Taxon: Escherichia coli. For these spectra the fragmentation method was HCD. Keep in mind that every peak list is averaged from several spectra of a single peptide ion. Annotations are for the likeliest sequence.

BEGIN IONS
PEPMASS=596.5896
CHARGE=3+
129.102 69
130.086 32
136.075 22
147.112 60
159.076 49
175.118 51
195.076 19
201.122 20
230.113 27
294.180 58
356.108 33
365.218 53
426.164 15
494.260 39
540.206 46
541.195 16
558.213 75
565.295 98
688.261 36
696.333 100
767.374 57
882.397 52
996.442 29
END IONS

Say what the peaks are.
{"y1 +K": 147.112, "y2 +F": 294.180, "y3 +A": 365.218, "y4 +E": 494.260, "y5 +A": 565.295, "y6 +M": 696.333, "y7 +A": 767.374, "y8 +N[Deamidated]": 882.397, "y9 +N": 996.442, "b5": 558.213, "y1-H2O": 129.102, "y1-NH3": 130.086, "b3-NH3": 356.108, "b4-H2O": 426.164, "b5-H2O": 540.206, "b6-NH3": 688.261, "a2": 230.113}

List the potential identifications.
QEDANFSNN[Deamidated]AMAEAFK
How sure: 0.85
Also possible: QEDANFSN[Deamidated]NAMAEAFK, 0.10
Too few site-determining ions to place the modification firmly.

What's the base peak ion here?
It is y6 at m/z 696.333: the last 6 residues (MAEAFK), charge 1+.